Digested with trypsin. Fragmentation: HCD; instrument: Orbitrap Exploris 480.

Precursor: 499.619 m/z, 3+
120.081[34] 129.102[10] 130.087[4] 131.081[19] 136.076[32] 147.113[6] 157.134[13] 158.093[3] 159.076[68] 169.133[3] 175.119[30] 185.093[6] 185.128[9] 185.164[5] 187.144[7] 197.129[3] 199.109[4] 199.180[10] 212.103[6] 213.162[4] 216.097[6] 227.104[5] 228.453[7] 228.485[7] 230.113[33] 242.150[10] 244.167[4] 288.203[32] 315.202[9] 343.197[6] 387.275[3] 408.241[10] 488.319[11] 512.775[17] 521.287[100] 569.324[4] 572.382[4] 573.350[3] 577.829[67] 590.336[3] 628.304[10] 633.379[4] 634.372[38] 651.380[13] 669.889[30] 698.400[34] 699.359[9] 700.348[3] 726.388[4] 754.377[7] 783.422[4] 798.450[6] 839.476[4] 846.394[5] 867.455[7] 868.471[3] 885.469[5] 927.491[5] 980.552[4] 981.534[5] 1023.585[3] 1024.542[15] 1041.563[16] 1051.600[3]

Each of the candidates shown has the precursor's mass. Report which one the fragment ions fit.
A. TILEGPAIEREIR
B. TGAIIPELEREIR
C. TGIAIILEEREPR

B fits best. Tally of matched b and y ions: 5 for A, 13 for B and 8 for C.

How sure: almost certain, 99%
Explained peaks:
m/z 131.081: a(2)
m/z 157.134: int(AI-CO)
m/z 158.093: y(1)-NH3
m/z 159.076: b(2)
m/z 175.119: y(1)
m/z 185.128: int(AI)
m/z 199.109: int(PE-CO)
m/z 212.103: b(3)-H2O
m/z 227.104: int(PE)
m/z 230.113: b(3)
m/z 242.150: int(GAI)
m/z 288.203: y(2)
m/z 315.202: a(4)
m/z 343.197: b(4)
m/z 408.241: y(6) 2+
m/z 512.775: y(8)-NH3 2+
m/z 521.287: y(8) 2+
m/z 573.350: y(4)
m/z 577.829: y(9) 2+
m/z 634.372: y(10) 2+
m/z 669.889: y(11) 2+
m/z 698.400: y(12) 2+
m/z 754.377: int(PELERE)
m/z 798.450: y(6)-NH3
m/z 927.491: y(7)-NH3
m/z 1024.542: y(8)-NH3
m/z 1041.563: y(8)